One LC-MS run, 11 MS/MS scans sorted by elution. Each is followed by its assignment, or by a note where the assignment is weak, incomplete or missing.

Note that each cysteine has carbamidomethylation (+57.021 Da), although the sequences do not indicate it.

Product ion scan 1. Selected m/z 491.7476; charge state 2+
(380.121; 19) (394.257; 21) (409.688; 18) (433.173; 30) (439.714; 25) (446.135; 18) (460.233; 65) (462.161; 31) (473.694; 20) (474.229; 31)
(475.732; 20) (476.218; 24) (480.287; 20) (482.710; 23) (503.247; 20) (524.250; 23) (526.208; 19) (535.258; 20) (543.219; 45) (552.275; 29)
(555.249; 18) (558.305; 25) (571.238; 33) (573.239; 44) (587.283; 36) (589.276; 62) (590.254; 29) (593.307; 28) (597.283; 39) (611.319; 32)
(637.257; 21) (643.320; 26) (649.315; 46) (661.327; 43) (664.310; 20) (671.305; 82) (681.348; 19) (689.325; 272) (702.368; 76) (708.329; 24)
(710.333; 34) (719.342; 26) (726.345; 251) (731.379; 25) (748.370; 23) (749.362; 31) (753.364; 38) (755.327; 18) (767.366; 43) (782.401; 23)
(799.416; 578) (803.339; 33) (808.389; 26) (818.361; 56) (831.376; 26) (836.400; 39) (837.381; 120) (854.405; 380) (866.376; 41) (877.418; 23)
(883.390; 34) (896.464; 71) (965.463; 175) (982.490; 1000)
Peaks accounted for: 611.319 (y5), 726.345 (y6 +D), 854.405 (y7 +Q), 590.254 (b5), 689.325 (b6 +V), 836.400 (b7 +F), 593.307 (y5-H2O), 708.329 (y6-H2O), 837.381 (y7-NH3), 573.239 (b5-NH3), 671.305 (b6-H2O), 661.327 (a6), 433.173 (int. DMSV), 462.161 (int. QDMS)
Candidate sequences:
1. KQDMSVFK	confident, 98%

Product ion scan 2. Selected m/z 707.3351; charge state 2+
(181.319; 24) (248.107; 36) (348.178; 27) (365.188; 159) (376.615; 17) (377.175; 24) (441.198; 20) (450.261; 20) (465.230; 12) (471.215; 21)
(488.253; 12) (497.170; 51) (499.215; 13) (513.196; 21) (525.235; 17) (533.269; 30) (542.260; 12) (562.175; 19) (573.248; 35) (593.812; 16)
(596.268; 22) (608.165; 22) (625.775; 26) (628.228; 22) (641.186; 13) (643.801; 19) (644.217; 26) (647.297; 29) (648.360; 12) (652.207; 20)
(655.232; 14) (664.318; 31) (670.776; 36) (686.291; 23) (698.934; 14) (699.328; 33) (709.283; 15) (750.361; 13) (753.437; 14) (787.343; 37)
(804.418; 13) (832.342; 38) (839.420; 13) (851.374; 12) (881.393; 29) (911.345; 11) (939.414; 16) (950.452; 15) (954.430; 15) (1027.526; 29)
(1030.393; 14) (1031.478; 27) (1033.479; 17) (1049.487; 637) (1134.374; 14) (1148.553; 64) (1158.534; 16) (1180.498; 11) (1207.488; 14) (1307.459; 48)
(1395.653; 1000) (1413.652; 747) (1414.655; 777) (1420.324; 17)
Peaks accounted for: 647.297 (y7), 881.393 (y9 +FS), 441.198 (y9++), 1049.487 (y11 +PA), 525.235 (y11++), 1148.553 (y12 +V), 365.188 (b3 +QHV), 1031.478 (y11-H2O), 750.361 (b7-NH3), 625.775 (b13-NH3++)
Candidate sequences:
1. QHVPAFSAEGGDAK	probable, 90%

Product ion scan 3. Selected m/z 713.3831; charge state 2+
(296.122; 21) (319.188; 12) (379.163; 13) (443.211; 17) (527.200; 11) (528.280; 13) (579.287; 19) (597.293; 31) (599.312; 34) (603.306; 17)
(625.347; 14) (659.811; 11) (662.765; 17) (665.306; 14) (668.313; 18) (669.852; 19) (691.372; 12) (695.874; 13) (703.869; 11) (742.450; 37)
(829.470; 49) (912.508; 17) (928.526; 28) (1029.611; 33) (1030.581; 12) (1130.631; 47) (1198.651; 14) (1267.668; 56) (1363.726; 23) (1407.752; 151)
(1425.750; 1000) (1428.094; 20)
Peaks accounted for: 829.470 (y9), 1130.631 (y12 +TTV), 597.293 (b6), 625.347 (y13-H2O++), 579.287 (b6-H2O), 1425.750 (precursor)
Candidate sequences:
1. ASHTTVSPVGGLTAK	probable, 90%

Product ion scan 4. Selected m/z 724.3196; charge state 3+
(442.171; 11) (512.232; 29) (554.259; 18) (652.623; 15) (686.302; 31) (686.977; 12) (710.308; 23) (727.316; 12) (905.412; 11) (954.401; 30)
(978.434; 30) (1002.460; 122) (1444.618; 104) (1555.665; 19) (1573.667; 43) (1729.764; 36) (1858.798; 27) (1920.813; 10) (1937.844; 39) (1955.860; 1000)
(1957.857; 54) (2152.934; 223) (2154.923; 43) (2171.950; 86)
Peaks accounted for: 905.412 (y8), 1002.460 (y9 +P), 1444.618 (y13), 1573.667 (y14 +E), 1729.764 (y16 +GV), 1858.798 (y17 +E), 1955.860 (y18 +P), 978.434 (y18++), 652.623 (y18+++), 686.302 (y19+++ +T), 727.316 (b7), 1555.665 (y14-H2O), 1937.844 (y18-H2O), 954.401 (b18-H2O++), 512.232 (int. PEGVE)
Candidate sequences:
1. NTPEGVEPETDPSTYNGHAR	probable, 90%

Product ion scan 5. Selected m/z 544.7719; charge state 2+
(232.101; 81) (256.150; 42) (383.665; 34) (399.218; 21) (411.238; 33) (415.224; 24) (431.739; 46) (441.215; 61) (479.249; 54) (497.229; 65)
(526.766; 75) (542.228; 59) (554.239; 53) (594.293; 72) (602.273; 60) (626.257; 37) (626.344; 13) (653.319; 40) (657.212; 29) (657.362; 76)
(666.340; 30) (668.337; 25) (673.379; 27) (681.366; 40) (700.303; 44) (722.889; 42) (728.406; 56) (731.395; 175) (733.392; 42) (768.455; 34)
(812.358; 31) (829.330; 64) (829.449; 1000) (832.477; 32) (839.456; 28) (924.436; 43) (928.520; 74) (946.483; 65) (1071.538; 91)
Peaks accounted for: 657.362 (y5), 728.406 (y6 +A), 829.449 (y7 +T), 415.224 (y7++), 928.520 (y8 +V), 626.257 (b6-NH3), 924.436 (b8-H2O)
Candidate sequences:
1. CVTANPWIK	likely, 65%
2. another sequence or form	unlikely, 35%

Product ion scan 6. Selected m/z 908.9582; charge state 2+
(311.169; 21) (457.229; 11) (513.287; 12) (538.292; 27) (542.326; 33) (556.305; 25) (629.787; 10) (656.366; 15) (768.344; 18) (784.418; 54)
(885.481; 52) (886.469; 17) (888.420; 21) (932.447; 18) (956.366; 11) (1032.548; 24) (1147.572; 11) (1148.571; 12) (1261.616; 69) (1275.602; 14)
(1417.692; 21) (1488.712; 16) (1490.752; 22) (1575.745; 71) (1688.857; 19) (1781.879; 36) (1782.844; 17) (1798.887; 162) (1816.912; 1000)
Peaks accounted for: 542.326 (y5), 656.366 (y6 +N), 784.418 (y7 +Q), 885.481 (y8 +T), 1032.548 (y9 +F), 1147.572 (y10 +D), 1261.616 (y11 +N), 1417.692 (y13 +GV), 1575.745 (y15 +SA), 1688.857 (y16 +L), 556.305 (b6), 932.447 (b9 +NDF), 1275.602 (b12 +TQN), 311.169 (b3-H2O), 538.292 (b6-H2O), 768.344 (b8-NH3), 1816.912 (precursor), 1148.571 (y10 isotope)
Candidate sequences:
1. QLSAGVNDFTQNPAVQK	confident, 99%

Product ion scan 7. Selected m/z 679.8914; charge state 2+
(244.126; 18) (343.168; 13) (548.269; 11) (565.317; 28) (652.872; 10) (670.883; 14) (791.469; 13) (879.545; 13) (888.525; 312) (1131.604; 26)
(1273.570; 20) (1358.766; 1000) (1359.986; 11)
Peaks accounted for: 565.317 (y4), 791.469 (y6 +LI), 888.525 (y7 +P), 343.168 (b4), 670.883 (precursor-H2O++)
Candidate sequences:
1. GGLDKPLILYNR	probable, 90%

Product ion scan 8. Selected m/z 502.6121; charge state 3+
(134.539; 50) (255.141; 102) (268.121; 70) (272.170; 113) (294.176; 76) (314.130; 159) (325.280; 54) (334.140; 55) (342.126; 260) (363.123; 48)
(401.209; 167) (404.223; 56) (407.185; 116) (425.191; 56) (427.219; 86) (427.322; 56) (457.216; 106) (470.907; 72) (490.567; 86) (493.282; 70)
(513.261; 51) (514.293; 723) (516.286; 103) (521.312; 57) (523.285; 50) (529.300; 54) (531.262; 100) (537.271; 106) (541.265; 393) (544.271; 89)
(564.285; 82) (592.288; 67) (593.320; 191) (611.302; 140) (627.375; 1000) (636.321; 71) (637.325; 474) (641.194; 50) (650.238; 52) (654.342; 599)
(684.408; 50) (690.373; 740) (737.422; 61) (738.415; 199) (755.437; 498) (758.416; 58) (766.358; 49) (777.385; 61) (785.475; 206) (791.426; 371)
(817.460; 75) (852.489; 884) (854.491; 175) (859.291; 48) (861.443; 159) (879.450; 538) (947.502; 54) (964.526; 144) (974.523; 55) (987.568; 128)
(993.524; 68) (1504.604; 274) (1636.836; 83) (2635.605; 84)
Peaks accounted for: 272.170 (y2 +PR), 401.209 (y3 +E), 514.293 (y4 +I), 627.375 (y5 +L), 755.437 (y6 +Q), 852.489 (y7 +P), 541.265 (b5), 654.342 (b6 +I), 879.450 (b8 +PQ), 255.141 (y2-NH3), 737.422 (y6-H2O), 738.415 (y6-NH3), 861.443 (b8-H2O), 974.523 (b9-H2O), 513.261 (a5), 342.126 (int. PED)
Candidate sequences:
1. AKPEDIPQLIEPR	confident, 99%

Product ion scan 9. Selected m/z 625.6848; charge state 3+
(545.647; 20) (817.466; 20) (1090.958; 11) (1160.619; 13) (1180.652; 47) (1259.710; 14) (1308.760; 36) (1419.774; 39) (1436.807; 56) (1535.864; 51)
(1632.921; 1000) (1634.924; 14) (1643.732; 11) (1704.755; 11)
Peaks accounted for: 1180.652 (y11), 1308.760 (y12 +K), 1436.807 (y13 +Q), 1535.864 (y14 +V), 1632.921 (y15 +P), 1419.774 (y13-NH3)
Candidate sequences:
1. EIPVQKPGPDEVLVNIK	probable, 90%

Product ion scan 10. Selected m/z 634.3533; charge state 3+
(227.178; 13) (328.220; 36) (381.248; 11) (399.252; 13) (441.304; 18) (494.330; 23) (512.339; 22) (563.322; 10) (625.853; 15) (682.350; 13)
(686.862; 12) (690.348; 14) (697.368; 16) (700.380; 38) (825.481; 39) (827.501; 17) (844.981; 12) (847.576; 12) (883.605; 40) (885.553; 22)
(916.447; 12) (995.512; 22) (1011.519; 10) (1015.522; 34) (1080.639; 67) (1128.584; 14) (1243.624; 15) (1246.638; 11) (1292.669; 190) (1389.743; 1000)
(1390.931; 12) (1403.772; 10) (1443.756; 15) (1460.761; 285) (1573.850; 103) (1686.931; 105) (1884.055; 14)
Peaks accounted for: 700.380 (y6), 995.512 (y9 +SAH), 1292.669 (y12 +PSI), 1389.743 (y13 +P), 1460.761 (y14 +A), 1573.850 (y15 +L), 1686.931 (y16 +L), 328.220 (b3 +TLL), 441.304 (b4 +L), 512.339 (b5 +A), 686.862 (y13-NH3++), 1443.756 (y14-NH3), 494.330 (b5-H2O)
Candidate sequences:
1. TLLLAPPSISAHPEVLDK	probable, 90%

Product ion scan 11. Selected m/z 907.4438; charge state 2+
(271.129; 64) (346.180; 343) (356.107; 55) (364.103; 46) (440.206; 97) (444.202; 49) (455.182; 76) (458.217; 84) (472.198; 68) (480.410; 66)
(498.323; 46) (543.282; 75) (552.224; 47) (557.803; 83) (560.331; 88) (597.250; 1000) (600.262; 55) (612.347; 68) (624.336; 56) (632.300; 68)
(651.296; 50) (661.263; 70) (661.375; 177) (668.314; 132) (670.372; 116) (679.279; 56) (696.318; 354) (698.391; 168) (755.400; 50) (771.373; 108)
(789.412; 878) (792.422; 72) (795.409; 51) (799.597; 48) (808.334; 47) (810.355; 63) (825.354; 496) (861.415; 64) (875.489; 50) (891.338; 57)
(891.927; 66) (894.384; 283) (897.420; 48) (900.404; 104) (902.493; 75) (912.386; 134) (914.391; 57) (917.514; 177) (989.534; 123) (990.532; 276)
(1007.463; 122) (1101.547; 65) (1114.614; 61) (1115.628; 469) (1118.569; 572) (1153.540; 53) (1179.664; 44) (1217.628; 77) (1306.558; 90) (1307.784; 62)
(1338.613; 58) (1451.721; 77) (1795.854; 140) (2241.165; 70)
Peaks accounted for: 346.180 (y3 +GNR), 661.375 (y6 +TTI), 789.412 (y7 +Q), 902.493 (y8 +L), 989.534 (y9 +S), 1118.569 (y10 +E), 1217.628 (y11 +V), 597.250 (b5), 696.318 (b6 +V), 825.354 (b7 +E), 912.386 (b8 +S), 1153.540 (b10 +LQ), 543.282 (y5-NH3), 1101.547 (y10-NH3), 679.279 (b6-NH3), 808.334 (b7-NH3), 894.384 (b8-H2O), 1007.463 (b9-H2O), 1338.613 (b12-NH3), 668.314 (a6), 458.217 (int. ESLQ), 472.198 (int. ENEV)
Candidate sequences:
1. [Gln->pyro-Glu]-QLENEVESLQTTIGNR	probable, 90%

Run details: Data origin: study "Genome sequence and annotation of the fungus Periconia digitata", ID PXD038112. Source organism: Periconia digitata. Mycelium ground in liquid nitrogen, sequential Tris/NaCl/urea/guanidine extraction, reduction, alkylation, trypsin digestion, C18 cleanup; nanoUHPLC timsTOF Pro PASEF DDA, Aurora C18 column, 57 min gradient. Experimental condition: strain: Y3 (CNCM I-4278); material: mycelium. The peptides come from proteins digested with trypsin. The mass spectrometer was timsTOF Pro.